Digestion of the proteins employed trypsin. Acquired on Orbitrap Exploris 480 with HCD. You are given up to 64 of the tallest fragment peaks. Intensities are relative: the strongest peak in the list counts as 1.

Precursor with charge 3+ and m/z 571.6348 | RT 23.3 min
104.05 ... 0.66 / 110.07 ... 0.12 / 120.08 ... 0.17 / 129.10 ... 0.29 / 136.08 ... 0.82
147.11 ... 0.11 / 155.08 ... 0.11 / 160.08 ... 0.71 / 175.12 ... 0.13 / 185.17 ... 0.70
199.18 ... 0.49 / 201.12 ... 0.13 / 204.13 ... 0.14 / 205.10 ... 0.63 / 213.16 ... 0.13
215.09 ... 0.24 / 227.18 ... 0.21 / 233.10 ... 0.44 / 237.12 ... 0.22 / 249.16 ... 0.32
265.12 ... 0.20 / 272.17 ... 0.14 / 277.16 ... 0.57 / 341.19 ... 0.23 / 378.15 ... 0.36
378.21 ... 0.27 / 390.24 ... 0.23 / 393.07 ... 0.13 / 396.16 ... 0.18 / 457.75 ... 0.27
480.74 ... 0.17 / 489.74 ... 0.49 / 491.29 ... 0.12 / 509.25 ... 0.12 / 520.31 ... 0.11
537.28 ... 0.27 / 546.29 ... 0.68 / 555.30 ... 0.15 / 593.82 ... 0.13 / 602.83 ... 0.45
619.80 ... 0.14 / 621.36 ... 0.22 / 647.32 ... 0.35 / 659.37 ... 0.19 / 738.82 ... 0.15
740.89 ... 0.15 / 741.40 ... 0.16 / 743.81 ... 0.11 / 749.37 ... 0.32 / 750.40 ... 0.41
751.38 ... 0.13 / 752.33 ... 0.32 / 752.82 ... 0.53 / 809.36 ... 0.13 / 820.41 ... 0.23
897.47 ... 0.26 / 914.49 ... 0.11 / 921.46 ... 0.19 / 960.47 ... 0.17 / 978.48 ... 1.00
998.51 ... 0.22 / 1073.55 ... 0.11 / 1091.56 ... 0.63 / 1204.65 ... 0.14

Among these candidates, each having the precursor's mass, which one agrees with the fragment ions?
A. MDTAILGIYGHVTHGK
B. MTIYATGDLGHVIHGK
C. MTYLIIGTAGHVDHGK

Answer C: MTYLIIGTAGHVDHGK.

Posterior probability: 99%
Ions assigned:
104.05  immonium M
110.07  immonium H
129.10  y1-H2O
136.08  immonium Y
147.11  y1
199.18  int LI-CO
204.13  y2
205.10  a2
215.09  b2-H2O
227.18  int LI
233.10  b2
237.12  int TY-CO
249.16  int YL-CO
265.12  int TY
277.16  int YL
341.19  y3
378.15  b3-H2O
378.21  int TYL
390.24  int YLI
396.16  b3
480.74  y10-H2O++
489.74  y10++
491.29  int TYLI
509.25  b4
537.28  y5-H2O
546.29  y11++
555.30  y5
593.82  y12-H2O++
602.83  y12++
659.37  y13++
740.89  y14++
749.37  y7
820.41  y8
921.46  y9
960.47  y10-H2O
978.48  y10
1073.55  y11-H2O
1091.56  y11
1204.65  y12